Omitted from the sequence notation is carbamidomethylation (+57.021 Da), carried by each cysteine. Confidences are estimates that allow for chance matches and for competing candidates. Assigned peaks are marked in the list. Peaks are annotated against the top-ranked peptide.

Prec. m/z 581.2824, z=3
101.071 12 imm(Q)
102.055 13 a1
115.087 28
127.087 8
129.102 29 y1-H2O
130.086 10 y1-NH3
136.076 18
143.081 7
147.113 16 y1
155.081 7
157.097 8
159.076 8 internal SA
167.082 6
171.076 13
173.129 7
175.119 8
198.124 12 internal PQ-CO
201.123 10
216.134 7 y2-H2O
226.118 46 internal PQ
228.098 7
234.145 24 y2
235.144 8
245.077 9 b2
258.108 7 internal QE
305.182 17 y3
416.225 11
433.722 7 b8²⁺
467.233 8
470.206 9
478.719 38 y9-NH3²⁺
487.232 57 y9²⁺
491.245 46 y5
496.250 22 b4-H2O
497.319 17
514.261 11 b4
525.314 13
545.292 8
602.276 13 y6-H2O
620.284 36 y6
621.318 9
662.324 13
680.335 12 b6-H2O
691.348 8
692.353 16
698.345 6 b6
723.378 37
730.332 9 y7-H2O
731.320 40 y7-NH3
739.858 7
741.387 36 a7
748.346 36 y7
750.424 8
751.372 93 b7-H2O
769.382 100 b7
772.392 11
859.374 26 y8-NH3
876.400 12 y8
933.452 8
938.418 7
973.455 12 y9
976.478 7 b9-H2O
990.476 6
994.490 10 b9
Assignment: EDLRPSAPQQEGEASK, 99%
Formula: C71H116N22O29
Theoretical neutral mass: 1740.8279 Da
Precursor mass error: -1.4 ppm
Protein: Gamma-synuclein (SNCG, O76070)
Protein positions: 98-113

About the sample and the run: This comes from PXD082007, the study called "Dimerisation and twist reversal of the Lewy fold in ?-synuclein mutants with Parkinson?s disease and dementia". Biological source: Homo sapiens. The sample: material: brain; extract: sarkosyl-insoluble fraction; clinical group: Parkinson's disease; method: label-free LC-MS/MS, Q Exactive Plus. Digestion of the proteins employed trypsin. Fragmentation used: HCD.